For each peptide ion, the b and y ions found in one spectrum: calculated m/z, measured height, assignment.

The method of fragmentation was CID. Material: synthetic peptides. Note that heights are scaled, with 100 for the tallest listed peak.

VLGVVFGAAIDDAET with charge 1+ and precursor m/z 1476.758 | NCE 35
#1 peak_mz 468.318 | y 3 | id b5
#2 peak_mz 615.386 | y 6 | id b6
#3 peak_mz 663.283 | y 3 | id y6
#4 peak_mz 672.408 | y 6 | id b7
#5 peak_mz 734.320 | y 6 | id y7
#6 peak_mz 743.445 | y 20 | id b8
#7 peak_mz 805.357 | y 3 | id y8
#8 peak_mz 814.482 | y 39 | id b9
#9 peak_mz 862.379 | y 12 | id y9
#10 peak_mz 927.566 | y 45 | id b10
#11 peak_mz 1009.447 | y 30 | id y10
#12 peak_mz 1042.593 | y 15 | id b11
#13 peak_mz 1108.516 | y 12 | id y11
#14 peak_mz 1157.620 | y 26 | id b12
#15 peak_mz 1207.584 | y 2 | id y12
#16 peak_mz 1228.657 | y 41 | id b13
#17 peak_mz 1264.606 | y 14 | id y13
#18 peak_mz 1357.700 | y 100 | id b14
#19 peak_mz 1377.690 | y 2 | id y14

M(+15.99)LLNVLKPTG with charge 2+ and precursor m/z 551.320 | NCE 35
#1 peak_mz 177.087 | y 2 | id y2
#2 peak_mz 258.163 | y 1 | id y5++
#3 peak_mz 261.127 | y 20 | id b2
#4 peak_mz 274.140 | y 78 | id y3
#5 peak_mz 374.211 | y 43 | id b3
#6 peak_mz 402.235 | y 68 | id y4
#7 peak_mz 414.754 | y 1 | id b7++
#8 peak_mz 421.261 | y 1 | id y8++
#9 peak_mz 463.281 | y 5 | id b8++
#10 peak_mz 488.254 | y 13 | id b4
#11 peak_mz 513.804 | y 22 | id b9++
#12 peak_mz 515.319 | y 60 | id y5
#13 peak_mz 587.322 | y 58 | id b5
#14 peak_mz 614.387 | y 17 | id y6
#15 peak_mz 700.406 | y 82 | id b6
#16 peak_mz 728.430 | y 63 | id y7
#17 peak_mz 828.501 | y 100 | id b7
#18 peak_mz 841.514 | y 38 | id y8
#19 peak_mz 925.554 | y 1 | id b8
#20 peak_mz 954.598 | y 2 | id y9
#21 peak_mz 1026.602 | y 1 | id b9

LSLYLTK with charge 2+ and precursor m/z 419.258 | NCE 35
#1 peak_mz 147.113 | y 1 | id y1
#2 peak_mz 201.123 | y 29 | id b2
#3 peak_mz 248.160 | y 4 | id y2
#4 peak_mz 314.207 | y 1 | id b3
#5 peak_mz 319.200 | y 3 | id y5++
#6 peak_mz 361.245 | y 5 | id y3
#7 peak_mz 362.716 | y 1 | id y6++
#8 peak_mz 477.271 | y 2 | id b4
#9 peak_mz 524.308 | y 24 | id y4
#10 peak_mz 590.355 | y 2 | id b5
#11 peak_mz 637.392 | y 100 | id y5
#12 peak_mz 691.403 | y 1 | id b6
#13 peak_mz 724.424 | y 43 | id y6

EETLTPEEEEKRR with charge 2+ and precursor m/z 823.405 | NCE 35
#1 peak_mz 259.092 | y 3 | id b2
#2 peak_mz 331.220 | y 3 | id y2
#3 peak_mz 360.140 | y 11 | id b3
#4 peak_mz 423.725 | y 2 | id y6++
#5 peak_mz 459.315 | y 26 | id y3
#6 peak_mz 473.224 | y 7 | id b4
#7 peak_mz 536.773 | y 15 | id y8++
#8 peak_mz 574.272 | y 3 | id b5
#9 peak_mz 588.358 | y 16 | id y4
#10 peak_mz 658.299 | y 7 | id b11++
#11 peak_mz 671.325 | y 3 | id b6
#12 peak_mz 694.362 | y 100 | id y11++
#13 peak_mz 717.400 | y 27 | id y5
#14 peak_mz 736.349 | y 22 | id b12++
#15 peak_mz 800.367 | y 5 | id b7
#16 peak_mz 846.443 | y 20 | id y6
#17 peak_mz 929.410 | y 2 | id b8
#18 peak_mz 1072.538 | y 20 | id y8
#19 peak_mz 1173.586 | y 3 | id y9
#20 peak_mz 1187.495 | y 10 | id b10
#21 peak_mz 1315.590 | y 4 | id b11
#22 peak_mz 1471.691 | y 23 | id b12

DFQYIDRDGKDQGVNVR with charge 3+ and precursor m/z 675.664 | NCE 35
#1 peak_mz 244.153 | y 2 | id y4++
#2 peak_mz 263.103 | y 8 | id b2
#3 peak_mz 274.187 | y 4 | id y2
#4 peak_mz 336.693 | y 1 | id y6++
#5 peak_mz 388.230 | y 9 | id y3
#6 peak_mz 391.161 | y 16 | id b3
#7 peak_mz 394.206 | y 2 | id y7++
#8 peak_mz 458.254 | y 6 | id y8++
#9 peak_mz 486.765 | y 69 | id y9++
#10 peak_mz 487.299 | y 69 | id y4
#11 peak_mz 527.235 | y 2 | id b8++
#12 peak_mz 544.278 | y 36 | id y10++
#13 peak_mz 544.320 | y 36 | id y5
#14 peak_mz 554.225 | y 23 | id b4
#15 peak_mz 619.794 | y 7 | id b10++
#16 peak_mz 622.329 | y 76 | id y11++
#17 peak_mz 667.309 | y 19 | id b5
#18 peak_mz 672.379 | y 1 | id y6
#19 peak_mz 736.384 | y 54 | id y13++
#20 peak_mz 741.336 | y 7 | id b12++
#21 peak_mz 769.847 | y 2 | id b13++
#22 peak_mz 782.336 | y 5 | id b6
#23 peak_mz 787.406 | y 42 | id y7
#24 peak_mz 817.916 | y 100 | id y14++
#25 peak_mz 819.381 | y 23 | id b14++
#26 peak_mz 876.403 | y 4 | id b15++
#27 peak_mz 881.945 | y 37 | id y15++
#28 peak_mz 915.501 | y 1 | id y8
#29 peak_mz 925.937 | y 3 | id b16++
#30 peak_mz 938.437 | y 4 | id b7
#31 peak_mz 955.479 | y 1 | id y16++
#32 peak_mz 972.522 | y 7 | id y9
#33 peak_mz 1053.464 | y 37 | id b8
#34 peak_mz 1087.549 | y 2 | id y10
#35 peak_mz 1110.485 | y 5 | id b9
#36 peak_mz 1238.580 | y 2 | id b10
#37 peak_mz 1353.607 | y 1 | id b11
#38 peak_mz 1358.677 | y 1 | id y12